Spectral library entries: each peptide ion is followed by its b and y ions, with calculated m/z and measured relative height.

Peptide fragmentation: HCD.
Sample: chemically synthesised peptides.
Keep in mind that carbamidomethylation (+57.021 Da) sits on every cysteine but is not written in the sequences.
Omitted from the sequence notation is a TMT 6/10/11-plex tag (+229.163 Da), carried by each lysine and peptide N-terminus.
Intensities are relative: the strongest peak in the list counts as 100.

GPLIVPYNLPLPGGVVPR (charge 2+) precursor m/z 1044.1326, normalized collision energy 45
- 175.119 | 13 <y1>
- 272.172 | 23 <y2>
- 287.192 | 57 <b1>
- 371.240 | 5 <y3>
- 384.244 | 24 <b2>
- 497.328 | 100 <b3>
- 527.330 | 3 <y5>
- 584.352 | 2 <y6>
- 610.413 | 52 <b4>
- 709.481 | 19 <b5>
- 891.541 | 9 <y9>
- 1004.625 | 3 <y10>
- 1083.640 | 2 <b8>
- 1118.668 | 2 <y11>
- 1378.784 | 4 <y13>

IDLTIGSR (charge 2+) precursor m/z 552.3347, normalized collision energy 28
- 175.119 | 40 <y1>
- 262.151 | 5 <y2>
- 319.172 | 9 <y3>
- 343.254 | 33 <b1>
- 458.281 | 99 <b2>
- 533.304 | 11 <y5>
- 571.365 | 16 <b3>
- 646.388 | 100 <y6>
- 672.413 | 35 <b4>
- 761.415 | 37 <y7>
- 785.497 | 33 <b5>
- 842.518 | 20 <b6>
- 929.551 | 19 <b7>

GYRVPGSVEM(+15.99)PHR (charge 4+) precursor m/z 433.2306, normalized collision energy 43
- 156.593 | 3 <y2++>
- 175.119 | 100 <y1>
- 205.119 | 13 <y3++>
- 262.131 | 4 <y6+++>
- 287.192 | 8 <b1>
- 303.682 | 40 <b3++>
- 312.178 | 35 <y2>
- 353.216 | 10 <b4++>
- 401.742 | 3 <b5++>
- 409.231 | 77 <y3>
- 430.253 | 25 <b6++>
- 450.255 | 14 <b2>
- 473.769 | 72 <b7++>
- 523.303 | 18 <b8++>
- 556.266 | 3 <y4>
- 587.825 | 15 <b9++>
- 606.356 | 4 <b3>
- 685.309 | 1 <y5>
- 705.424 | 1 <b4>
- 859.499 | 2 <b6>
- 946.531 | 6 <b7>

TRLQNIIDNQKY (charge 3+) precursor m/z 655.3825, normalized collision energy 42
- 182.081 | 17 <y1>
- 244.163 | 25 <b2++>
- 331.218 | 15 <b1>
- 364.734 | 20 <b4++>
- 421.756 | 100 <b5++>
- 478.298 | 47 <b6++>
- 487.319 | 20 <b2>
- 534.840 | 19 <b7++>
- 539.339 | 75 <y2>
- 592.353 | 95 <b8++>
- 600.403 | 35 <b3>
- 649.375 | 35 <b9++>
- 667.398 | 32 <y3>
- 728.462 | 16 <b4>
- 781.441 | 77 <y4>
- 842.505 | 85 <b5>
- 896.468 | 88 <y5>
- 955.589 | 41 <b6>
- 1009.552 | 39 <y6>
- 1068.673 | 13 <b7>
- 1183.700 | 73 <b8>
- 1297.743 | 21 <b9>
- 1425.801 | 16 <b10>

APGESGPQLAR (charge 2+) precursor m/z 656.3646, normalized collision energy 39
- 175.119 | 35 <y1>
- 246.156 | 5 <y2>
- 301.207 | 100 <b1>
- 359.240 | 4 <y3>
- 398.260 | 2 <b2>
- 455.282 | 3 <b3>
- 506.265 | 5 <y10++>
- 584.324 | 12 <b4>
- 641.373 | 6 <y6>
- 671.356 | 6 <b5>
- 728.405 | 27 <y7>
- 857.448 | 2 <y8>
- 914.469 | 5 <y9>
- 953.489 | 7 <b8>
- 1011.522 | 45 <y10>
- 1066.573 | 2 <b9>
- 1137.610 | 3 <b10>

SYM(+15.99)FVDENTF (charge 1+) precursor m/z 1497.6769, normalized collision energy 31
- 317.202 | 53 <b1>
- 480.266 | 88 <b2>
- 627.301 | 56 <b3>
- 774.369 | 75 <b4>
- 873.438 | 50 <b5>
- 988.465 | 100 <b6>
- 1117.507 | 41 <b7>
- 1231.550 | 38 <b8>
- 1332.598 | 12 <b9>